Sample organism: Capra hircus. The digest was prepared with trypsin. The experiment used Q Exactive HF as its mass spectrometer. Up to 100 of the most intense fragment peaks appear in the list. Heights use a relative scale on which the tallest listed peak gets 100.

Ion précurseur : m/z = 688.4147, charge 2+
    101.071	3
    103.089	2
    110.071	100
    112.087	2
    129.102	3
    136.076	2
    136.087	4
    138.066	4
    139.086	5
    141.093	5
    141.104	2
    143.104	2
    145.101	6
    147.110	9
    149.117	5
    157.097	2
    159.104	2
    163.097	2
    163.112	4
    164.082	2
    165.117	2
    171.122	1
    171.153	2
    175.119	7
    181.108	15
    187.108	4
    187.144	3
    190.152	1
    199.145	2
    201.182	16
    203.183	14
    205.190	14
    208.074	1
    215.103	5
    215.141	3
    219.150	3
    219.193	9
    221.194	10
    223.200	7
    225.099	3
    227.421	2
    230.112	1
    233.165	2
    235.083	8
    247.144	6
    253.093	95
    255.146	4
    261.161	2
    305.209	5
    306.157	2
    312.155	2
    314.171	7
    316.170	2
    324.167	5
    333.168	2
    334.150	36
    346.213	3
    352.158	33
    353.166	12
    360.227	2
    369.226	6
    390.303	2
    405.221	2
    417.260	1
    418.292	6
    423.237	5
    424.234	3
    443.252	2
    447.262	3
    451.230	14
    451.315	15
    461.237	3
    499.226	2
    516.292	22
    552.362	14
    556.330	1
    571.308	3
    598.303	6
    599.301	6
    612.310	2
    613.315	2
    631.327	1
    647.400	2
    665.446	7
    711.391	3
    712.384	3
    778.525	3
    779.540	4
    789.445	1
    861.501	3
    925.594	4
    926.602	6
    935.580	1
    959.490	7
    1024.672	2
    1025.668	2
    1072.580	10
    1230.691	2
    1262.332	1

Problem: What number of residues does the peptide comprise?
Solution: The peptide has 9 residues.

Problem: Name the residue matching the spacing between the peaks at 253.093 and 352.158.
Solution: It works out to 99.065, which fits valine (V) (residue mass 99.068).

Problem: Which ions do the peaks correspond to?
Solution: 110.071 imm H | 187.108 int(DV-CO) | 199.145 int(VV) | 215.103 int(DV) | 219.150 int(VF-CO) | 225.099 a2 | 233.165 int(FL-CO) | 235.083 b2-H2O | 247.144 int(VF) | 253.093 b2 | 261.161 int(FL) | 305.209 tag ion | 314.171 int(DVV) | 324.167 a3 | 334.150 b3-H2O | 346.213 int(VVF) | 352.158 b3 | 360.227 int(VFL) | 451.230 b4 | 451.315 y1 | 461.237 int(DVVF) | 552.362 y2 | 598.303 b5 | 665.446 y3 | 711.391 b6 | 778.525 y4 | 925.594 y5 | 1024.672 y6 | 1025.668 y6 13C

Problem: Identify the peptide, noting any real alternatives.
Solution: HDVVFLITK[iTRAQ8plex] (firm)

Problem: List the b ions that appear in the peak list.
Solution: b2, b3, b4, b5 and b6.

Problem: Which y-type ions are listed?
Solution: y1, y2, y3, y4, y5 and y6.

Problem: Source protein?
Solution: Clathrin heavy chain (CLTC, A0A452G538), residues 270 to 278.

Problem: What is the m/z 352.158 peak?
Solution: m/z 352.158 is b3: the first 3 residues (HDV), charge 1+.